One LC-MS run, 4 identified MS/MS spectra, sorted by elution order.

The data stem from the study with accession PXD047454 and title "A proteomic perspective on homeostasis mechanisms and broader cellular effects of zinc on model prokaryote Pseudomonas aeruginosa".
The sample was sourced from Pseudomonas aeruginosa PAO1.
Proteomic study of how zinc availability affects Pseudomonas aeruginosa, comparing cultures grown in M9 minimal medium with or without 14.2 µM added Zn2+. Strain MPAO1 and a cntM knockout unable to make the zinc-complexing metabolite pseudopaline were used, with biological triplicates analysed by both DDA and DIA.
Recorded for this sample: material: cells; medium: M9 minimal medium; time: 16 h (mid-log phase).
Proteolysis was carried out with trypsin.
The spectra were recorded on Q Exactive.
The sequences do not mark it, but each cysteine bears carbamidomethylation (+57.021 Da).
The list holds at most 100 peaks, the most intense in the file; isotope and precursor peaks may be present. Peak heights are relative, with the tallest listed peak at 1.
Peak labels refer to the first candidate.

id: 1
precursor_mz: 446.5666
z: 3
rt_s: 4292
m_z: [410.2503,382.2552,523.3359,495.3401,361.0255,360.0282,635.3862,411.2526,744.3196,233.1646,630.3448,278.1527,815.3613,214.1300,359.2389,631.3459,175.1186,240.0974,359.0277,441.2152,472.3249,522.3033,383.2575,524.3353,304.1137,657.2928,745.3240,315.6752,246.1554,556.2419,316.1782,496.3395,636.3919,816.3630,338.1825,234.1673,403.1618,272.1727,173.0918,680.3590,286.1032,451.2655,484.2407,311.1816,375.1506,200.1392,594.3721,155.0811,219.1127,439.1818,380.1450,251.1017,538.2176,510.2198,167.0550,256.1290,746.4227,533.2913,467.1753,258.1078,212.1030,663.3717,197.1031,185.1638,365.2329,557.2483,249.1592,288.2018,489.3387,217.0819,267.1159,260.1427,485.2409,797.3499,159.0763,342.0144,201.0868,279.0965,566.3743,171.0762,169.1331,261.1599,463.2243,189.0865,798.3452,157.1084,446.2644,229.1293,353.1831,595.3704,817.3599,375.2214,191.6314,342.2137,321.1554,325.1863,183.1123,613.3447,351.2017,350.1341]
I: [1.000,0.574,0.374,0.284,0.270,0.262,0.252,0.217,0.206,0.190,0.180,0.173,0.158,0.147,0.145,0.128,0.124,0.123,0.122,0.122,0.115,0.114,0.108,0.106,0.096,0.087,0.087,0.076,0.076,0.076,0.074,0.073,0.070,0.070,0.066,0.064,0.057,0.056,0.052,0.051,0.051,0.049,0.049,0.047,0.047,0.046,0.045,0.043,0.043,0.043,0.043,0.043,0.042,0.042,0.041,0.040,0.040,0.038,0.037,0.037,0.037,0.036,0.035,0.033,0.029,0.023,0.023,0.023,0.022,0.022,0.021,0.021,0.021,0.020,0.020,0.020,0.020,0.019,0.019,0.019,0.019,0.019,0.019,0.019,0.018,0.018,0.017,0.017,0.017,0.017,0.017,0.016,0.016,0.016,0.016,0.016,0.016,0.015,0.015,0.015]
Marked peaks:
- b2-17, 197.1031
- b2, 214.1300
- y2-18, 260.1427
- y2, 278.1527
- internal-STD-18, 286.1032
- internal-STD, 304.1137
- b3, 311.1816
- internal-ASTD, 375.1506
- internal-TDY, 380.1450
- a4, 382.2552
- a4 iso1, 383.2575
- b4, 410.2503
- b4 iso1, 411.2526
- y3, 441.2152
- internal-STDY, 467.1753
- a5, 495.3401
- a5 iso1, 496.3395
- b5, 523.3359
- b5 iso1, 524.3353
- y4, 556.2419
- y4 iso1, 557.2483
- a6, 566.3743
- b6, 594.3721
- b6 iso1, 595.3704
- y5, 657.2928
- y6, 744.3196
- y6 iso1, 745.3240
- y7-18, 797.3499
- y7, 815.3613
- y7 iso1, 816.3630
- y7 iso2, 817.3599
Putative peptide: RGPVIASTDYMK 0.99
Explained intensity: 53%
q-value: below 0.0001

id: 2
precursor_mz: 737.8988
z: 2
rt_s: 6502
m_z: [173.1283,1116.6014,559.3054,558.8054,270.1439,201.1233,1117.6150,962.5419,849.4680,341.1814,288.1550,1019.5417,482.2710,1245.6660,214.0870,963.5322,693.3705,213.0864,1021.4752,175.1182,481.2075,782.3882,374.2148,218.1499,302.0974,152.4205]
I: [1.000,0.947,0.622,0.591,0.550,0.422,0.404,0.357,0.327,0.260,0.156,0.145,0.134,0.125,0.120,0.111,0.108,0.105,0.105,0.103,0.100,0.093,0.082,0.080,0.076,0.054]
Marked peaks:
- a2, 173.1283
- b2, 201.1233
- y2, 218.1499
- b3-18, 270.1439
- b3, 288.1550
- b4-18, 341.1814
- y11(2+), 558.8054
- y11(2+) iso1, 559.3054
- y10, 1019.5417
- y11, 1116.6014
Putative peptide: SISAPGPGNYLTVAK 0.90
Explained intensity: 67%
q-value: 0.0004

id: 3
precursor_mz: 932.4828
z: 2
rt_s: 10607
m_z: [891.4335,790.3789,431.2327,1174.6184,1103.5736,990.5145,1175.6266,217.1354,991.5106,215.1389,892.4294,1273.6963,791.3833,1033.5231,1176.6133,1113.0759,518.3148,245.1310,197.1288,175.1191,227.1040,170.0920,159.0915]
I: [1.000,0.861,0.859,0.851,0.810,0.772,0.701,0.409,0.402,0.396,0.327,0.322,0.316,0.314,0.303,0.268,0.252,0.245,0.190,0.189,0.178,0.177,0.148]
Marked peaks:
- y1, 175.1191
- a2, 217.1354
- b2, 245.1310
- y4, 431.2327
- y7, 790.3789
- y7 iso1, 791.3833
- y8, 891.4335
- y8 iso1, 892.4294
- y9, 990.5145
- y9 iso1, 991.5106
- y10, 1103.5736
- y11, 1174.6184
- y11 iso1, 1175.6266
- y12, 1273.6963
Putative peptide: MIAGSMVALVTPFDAQGR 0.90
Explained intensity: 78%
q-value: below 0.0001

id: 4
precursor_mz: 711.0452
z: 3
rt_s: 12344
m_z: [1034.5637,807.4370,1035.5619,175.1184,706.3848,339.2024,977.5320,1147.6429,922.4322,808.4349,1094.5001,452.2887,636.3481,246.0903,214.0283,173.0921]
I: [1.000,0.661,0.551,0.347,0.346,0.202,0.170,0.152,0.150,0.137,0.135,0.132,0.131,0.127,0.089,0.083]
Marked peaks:
- internal-TA, 173.0921
- y1, 175.1184
- b2, 246.0903
- internal-PLQ, 339.2024
- internal-PLQL, 452.2887
- y6, 706.3848
- y7, 807.4370
- y7 iso1, 808.4349
- y9, 977.5320
- y10, 1034.5637
- y10 iso1, 1035.5619
- y11, 1147.6429
Putative peptide: MNADTPLQLLGGLTAAEFLR 0.90
Explained intensity: 89%
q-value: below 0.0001